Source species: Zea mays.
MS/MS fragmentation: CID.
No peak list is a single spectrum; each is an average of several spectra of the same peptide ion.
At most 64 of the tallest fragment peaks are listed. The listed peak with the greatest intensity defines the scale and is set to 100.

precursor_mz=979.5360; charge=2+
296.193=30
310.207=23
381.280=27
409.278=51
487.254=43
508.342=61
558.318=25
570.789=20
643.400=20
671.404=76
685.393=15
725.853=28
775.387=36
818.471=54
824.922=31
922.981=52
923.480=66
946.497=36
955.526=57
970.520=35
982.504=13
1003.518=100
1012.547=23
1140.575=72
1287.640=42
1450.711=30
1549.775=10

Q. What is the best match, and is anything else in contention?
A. IPVVVYFHGGGFVVGSPAR [99%]

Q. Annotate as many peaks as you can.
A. 296.193 -> int. PVV | 310.207 -> b3 | 381.280 -> a4 | 409.278 -> b4 | 487.254 -> y5 | 508.342 -> b5 | 558.318 -> int. PVVVY | 570.789 -> y12^2+ | 643.400 -> a6 | 671.404 -> b6 | 685.393 -> y7 | 725.853 -> y14^2+ | 775.387 -> y15^2+ | 818.471 -> b7 | 824.922 -> y16^2+ | 922.981 -> y18^2+ | 923.480 -> y18^2+ isotope | 946.497 -> y10 | 955.526 -> b8 | 970.520 -> parent-H2O^2+ | 1003.518 -> y11 | 1012.547 -> b9 | 1140.575 -> y12 | 1287.640 -> y13 | 1450.711 -> y14 | 1549.775 -> y15

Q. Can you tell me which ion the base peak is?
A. m/z 1003.518 is labelled y11, which refers to the last 11 residues (GGGFVVGSPAR), charge 1+.